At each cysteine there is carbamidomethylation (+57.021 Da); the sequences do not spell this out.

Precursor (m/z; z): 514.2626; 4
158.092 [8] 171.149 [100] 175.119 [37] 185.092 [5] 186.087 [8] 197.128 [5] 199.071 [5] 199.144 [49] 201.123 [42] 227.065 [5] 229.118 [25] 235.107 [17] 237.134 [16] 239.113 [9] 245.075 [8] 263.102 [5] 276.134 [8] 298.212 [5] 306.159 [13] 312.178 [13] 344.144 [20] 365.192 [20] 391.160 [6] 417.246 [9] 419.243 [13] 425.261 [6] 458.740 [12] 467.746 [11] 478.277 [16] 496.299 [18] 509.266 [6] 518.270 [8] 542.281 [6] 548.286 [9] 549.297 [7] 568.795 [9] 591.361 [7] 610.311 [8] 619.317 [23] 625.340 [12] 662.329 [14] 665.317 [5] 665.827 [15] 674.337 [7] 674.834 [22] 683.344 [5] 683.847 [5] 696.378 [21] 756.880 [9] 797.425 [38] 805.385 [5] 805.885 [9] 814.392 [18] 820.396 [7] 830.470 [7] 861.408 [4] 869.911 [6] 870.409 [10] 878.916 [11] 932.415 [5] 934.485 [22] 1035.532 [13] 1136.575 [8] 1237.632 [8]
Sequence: VVVEDFQTTTHTAEALHR
How sure: 0.99
Modified residues: none
Elemental formula: C89H140N26O30
Theoretical neutral mass: 2053.0229 Da
Mass error: -0.8 ppm
Matched intensity: 79%
Backbone bonds with an ion: 16 of 17
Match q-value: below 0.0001
Protein: Outer membrane protein assembly factor BamD (bamD, Q5LU52)
Protein positions: 201-218
Observed mass: 2053.021 Da
Identified fragments: 158.092: y1-NH3; 171.149: a2; 175.119: y1; 199.144: b2; 201.123: int VE-CO; 227.065: int ED-H2O; 229.118: int VE; 235.107: int DF-CO; 239.113: int TH; 245.075: int ED; 263.102: int DF; 276.134: int FQ; 298.212: b3; 312.178: y2; 344.144: int VED; 391.160: int DFQ; 425.261: y3; 458.740: y8-H2O(2+); 467.746: y8(2+); 496.299: y4; 509.266: y9-H2O(2+); 518.270: y9(2+); 542.281: b5; 568.795: y10(2+); 610.311: y11-H2O(2+); 619.317: y11(2+); 625.340: y5; 674.337: y12-H2O(2+); 674.834: y12-NH3(2+); 683.344: y12(2+); 683.847: y12(2+) M+1; 696.378: y6; 756.880: y13(2+); 797.425: y7; 805.385: y14-H2O(2+); 805.885: y14-NH3(2+); 814.392: y14(2+); 869.911: y15-H2O(2+); 870.409: y15-NH3(2+); 878.916: y15(2+); 934.485: y8; 1035.532: y9; 1136.575: y10; 1237.632: y11

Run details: Organisms in this study: Alteromonas macleodii and Ruegeria pomeroyi DSS-3. Recorded for this sample: strain: DSS-3; material: cells; medium: acetate. Digestion: trypsin. Instrument | Orbitrap Fusion.